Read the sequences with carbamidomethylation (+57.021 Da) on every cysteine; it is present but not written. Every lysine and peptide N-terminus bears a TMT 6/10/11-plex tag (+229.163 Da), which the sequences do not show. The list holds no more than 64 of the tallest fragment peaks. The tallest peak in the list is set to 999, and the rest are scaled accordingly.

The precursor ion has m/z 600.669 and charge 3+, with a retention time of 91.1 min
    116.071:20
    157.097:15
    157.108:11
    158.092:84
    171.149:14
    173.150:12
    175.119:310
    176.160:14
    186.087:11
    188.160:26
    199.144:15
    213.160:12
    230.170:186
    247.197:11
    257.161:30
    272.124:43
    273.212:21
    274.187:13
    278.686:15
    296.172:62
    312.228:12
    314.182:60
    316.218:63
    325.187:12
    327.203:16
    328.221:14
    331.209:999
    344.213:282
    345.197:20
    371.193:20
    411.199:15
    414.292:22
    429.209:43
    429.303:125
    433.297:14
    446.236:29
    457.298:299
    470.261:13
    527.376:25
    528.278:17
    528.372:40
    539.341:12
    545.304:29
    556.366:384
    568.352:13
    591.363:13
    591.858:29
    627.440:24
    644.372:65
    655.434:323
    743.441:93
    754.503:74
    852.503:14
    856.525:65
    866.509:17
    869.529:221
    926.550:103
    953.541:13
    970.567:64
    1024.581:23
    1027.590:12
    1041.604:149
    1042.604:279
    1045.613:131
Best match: ALLQQQPEDDGK
Probability correct: 90%
Chemical formula: C72[13C]8H132N18[15N]2O26
Intensity explained: 12%
Order taken from the database: A1-L2, Q5-D10, G11-K12
Peak assignments: 655.434 b4; 230.170 whole tag; 527.376 b3; 627.440 a4; 414.292 b2; 273.212 a1; 433.297 y2
Likely interfering peptide: NIVVVDGVR [z=2] - 175.119 y1; 274.187 y2; 331.209 y3; 446.236 y4; 457.298 b2; 545.304 y5; 556.366 b3; 644.372 y6; 743.441 y7; 754.503 b5; 856.525 y8; 869.529 b6; 926.550 b7

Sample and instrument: The specimen is from Sus scrofa domesticus. Sample details: material: lung tissue; tmt mix: control and hydrogen sulfide inhalation lung samples; fraction: fraction 4. The enzyme used for digestion was trypsin. Setup: Orbitrap Fusion Lumos, HCD.